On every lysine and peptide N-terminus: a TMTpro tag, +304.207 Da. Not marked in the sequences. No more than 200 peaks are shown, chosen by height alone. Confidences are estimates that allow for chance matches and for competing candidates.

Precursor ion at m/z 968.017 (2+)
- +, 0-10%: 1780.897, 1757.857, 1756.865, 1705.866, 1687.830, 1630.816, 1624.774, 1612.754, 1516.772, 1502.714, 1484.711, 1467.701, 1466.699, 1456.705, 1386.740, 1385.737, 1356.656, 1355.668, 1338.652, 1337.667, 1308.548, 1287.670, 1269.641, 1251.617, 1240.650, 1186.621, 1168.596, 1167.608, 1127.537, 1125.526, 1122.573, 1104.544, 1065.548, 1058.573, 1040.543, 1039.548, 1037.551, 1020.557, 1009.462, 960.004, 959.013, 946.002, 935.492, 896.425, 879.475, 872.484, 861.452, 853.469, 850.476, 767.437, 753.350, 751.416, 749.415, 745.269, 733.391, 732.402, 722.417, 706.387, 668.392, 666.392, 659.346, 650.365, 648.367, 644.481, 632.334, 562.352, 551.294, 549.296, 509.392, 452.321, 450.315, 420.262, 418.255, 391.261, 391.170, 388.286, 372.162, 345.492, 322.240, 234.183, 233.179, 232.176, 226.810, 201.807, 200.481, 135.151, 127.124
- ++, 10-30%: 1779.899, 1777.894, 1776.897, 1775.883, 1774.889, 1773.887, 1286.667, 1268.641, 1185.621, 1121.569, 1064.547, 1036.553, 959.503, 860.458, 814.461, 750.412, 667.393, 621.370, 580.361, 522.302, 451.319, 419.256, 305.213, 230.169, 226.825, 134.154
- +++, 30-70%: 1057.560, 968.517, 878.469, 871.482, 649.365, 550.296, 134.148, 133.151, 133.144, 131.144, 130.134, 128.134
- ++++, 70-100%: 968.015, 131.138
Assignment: NMVTQWGFSEK
Confidence: confident, 99%
Runners-up: none
Modifications: only the fixed ones; Formula: C75[13C]14H137N17[15N]4O24S; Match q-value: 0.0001; Measured neutral mass: 1934.019 Da; Stretches of unproven order: none
Assigned peaks: tag reporter at 127.124 | tag reporter at 128.134 | tag reporter at 130.134 | tag reporter at 131.138 | tag reporter at 131.144 | tag reporter at 133.144 | tag reporter at 133.151 | tag reporter at 134.148 | tag reporter at 134.154 | tag reporter at 135.151 | whole tag at 305.213 | a1 at 391.261 | b1 at 419.256 | b1+i at 420.262 | y1 at 451.319 | y1+i at 452.321 | a2 at 522.302 | b2 at 550.296 | y2-18 at 562.352 | y2 at 580.361 | a3 at 621.370 | b3-17 at 632.334 | b3 at 649.365 | b3+i at 650.365 | y3 at 667.393 | y3+i at 668.392 | a4 at 722.417 | b4-18 at 732.402 | b4-17 at 733.391 | b4 at 750.412 | b4+i at 751.416 | y4 at 814.461 | a5 at 850.476 | y5-18 at 853.469 | b5-18 at 860.458 | y5 at 871.482 | y5+i at 872.484 | b5 at 878.469 | b5+i at 879.475 | precursor-18^2 at 959.013 | precursor-17^2 at 959.503 | precursor-17^2+i at 960.004 | precursor^2 at 968.015 | precursor^2+i at 968.517 | a6 at 1036.553 | a6+i at 1037.551 | y6-18 at 1039.548 | y6-18+i at 1040.543 | y6 at 1057.560 | b6 at 1064.547 | b6+i at 1065.548 | b7-17 at 1104.544 | b7 at 1121.569 | b7+i at 1122.573 | y7-18 at 1167.608 | y7-17 at 1168.596 | y7 at 1185.621 | y7+i at 1186.621 | a8 at 1240.650 | b8-17 at 1251.617 | b8 at 1268.641 | b8+i at 1269.641 | y8 at 1286.667 | y8+i at 1287.670 | b9-18 at 1337.667 | b9-17 at 1338.652 | b9 at 1355.668 | y9 at 1385.737 | y9+i at 1386.740 | b10-18 at 1466.699 | b10-18+i at 1467.701 | b10 at 1484.711 | y10 at 1516.772

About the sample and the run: Digestion protease: trypsin. Instrument = Orbitrap Fusion Lumos.